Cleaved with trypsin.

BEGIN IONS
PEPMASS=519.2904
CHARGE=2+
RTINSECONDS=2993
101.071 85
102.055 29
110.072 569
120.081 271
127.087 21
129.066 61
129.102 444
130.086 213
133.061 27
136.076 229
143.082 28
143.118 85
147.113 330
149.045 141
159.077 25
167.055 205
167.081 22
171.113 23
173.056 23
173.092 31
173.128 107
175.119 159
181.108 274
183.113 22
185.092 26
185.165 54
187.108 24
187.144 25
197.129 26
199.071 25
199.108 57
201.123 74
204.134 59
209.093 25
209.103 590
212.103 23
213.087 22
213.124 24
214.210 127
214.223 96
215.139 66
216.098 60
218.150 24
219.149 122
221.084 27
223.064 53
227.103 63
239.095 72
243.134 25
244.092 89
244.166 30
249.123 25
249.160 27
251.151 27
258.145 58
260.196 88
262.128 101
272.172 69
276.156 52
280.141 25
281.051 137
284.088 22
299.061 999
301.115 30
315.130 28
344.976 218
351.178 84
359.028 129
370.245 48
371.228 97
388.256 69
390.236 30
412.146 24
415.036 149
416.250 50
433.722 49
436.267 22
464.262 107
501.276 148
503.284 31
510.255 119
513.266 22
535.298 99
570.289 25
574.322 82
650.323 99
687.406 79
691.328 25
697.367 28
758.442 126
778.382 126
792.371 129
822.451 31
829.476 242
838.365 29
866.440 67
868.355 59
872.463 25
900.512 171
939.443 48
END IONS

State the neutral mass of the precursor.
Subtract 1.00728 from the m/z and multiply the result by 2: 1036.566 Da.

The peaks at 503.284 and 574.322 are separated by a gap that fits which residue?
Measured gap 71.038 versus residue mass 71.037: a match to alanine (A).

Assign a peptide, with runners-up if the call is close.
#1 HAAALADQLK | 99%

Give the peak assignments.
imm. Q = 101.071; imm. H = 110.072; y1-H2O = 129.102; y1-NH3 = 130.086; y1 = 147.113; a2 = 181.108; b2 = 209.103; y2 = 260.196; b3-H2O = 262.128; b3 = 280.141; internal-ADQ = 315.130; b4 = 351.178; y3-H2O = 370.245; y3-NH3 = 371.228; y3 = 388.256; a5 = 436.267; b5 = 464.262; y4 = 503.284; b6 = 535.298; y5 = 574.322; b7 = 650.323; y6 = 687.406; y7 = 758.442; b8 = 778.382; y8 = 829.476; y9 = 900.512